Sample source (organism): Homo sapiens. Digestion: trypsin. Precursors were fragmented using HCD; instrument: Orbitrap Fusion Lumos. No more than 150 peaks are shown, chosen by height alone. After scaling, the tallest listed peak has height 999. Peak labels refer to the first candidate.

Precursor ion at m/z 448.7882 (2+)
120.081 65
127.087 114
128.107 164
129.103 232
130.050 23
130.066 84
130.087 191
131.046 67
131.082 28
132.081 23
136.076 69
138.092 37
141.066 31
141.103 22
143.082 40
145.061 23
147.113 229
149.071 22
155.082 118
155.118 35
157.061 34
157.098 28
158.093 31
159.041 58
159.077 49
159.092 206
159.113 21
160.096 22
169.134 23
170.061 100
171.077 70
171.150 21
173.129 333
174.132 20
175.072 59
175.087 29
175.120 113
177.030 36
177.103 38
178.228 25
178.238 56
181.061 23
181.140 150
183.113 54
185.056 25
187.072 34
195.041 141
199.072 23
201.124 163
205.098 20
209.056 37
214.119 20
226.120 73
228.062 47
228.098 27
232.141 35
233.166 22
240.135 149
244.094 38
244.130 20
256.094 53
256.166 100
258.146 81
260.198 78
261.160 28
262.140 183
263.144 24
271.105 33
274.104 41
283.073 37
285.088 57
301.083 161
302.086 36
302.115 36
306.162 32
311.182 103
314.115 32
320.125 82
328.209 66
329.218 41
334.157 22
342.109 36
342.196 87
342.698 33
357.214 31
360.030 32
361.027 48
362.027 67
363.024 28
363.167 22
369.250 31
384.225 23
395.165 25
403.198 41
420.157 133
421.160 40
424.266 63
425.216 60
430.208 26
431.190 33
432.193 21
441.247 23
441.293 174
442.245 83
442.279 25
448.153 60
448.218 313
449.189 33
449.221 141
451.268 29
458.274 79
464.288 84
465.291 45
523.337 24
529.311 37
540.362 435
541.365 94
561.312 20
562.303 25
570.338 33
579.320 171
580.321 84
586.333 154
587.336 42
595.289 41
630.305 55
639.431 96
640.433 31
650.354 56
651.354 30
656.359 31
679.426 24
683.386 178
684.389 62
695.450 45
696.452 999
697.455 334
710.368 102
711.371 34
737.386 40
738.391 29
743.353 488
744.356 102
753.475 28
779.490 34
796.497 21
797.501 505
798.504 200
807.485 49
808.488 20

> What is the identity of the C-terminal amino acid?
R, arginine.

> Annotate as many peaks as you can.
mz,ion
696.452,y6
797.501,y7
540.362,y4
697.455,y6 isotope
173.129,a2
798.504,y7 isotope
441.293,y3
201.124,b2
181.140,y1
240.135,b3-H2O
311.182,y2-NH3
256.166,int(GVV)
639.431,y5
541.365,y4 isotope
258.146,b3
328.209,y2
120.081,immonium F
424.266,y3-NH3
183.113,b2-H2O
329.218,a4
779.490,y7-H2O
357.214,b4
369.250,int(GVVL)
640.433,y5 isotope
523.337,y4-NH3
679.426,y6-NH3
174.132,a2 isotope

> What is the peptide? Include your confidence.
* VTGVVLFR(+6): confident

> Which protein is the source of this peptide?
Extracellular superoxide dismutase [Cu-Zn] (SOD3, P08294), residues 78 to 85.

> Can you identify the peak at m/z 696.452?
You are looking at y6 at m/z 696.452, which corresponds to the last 6 residues (GVVLFR), charge 1+.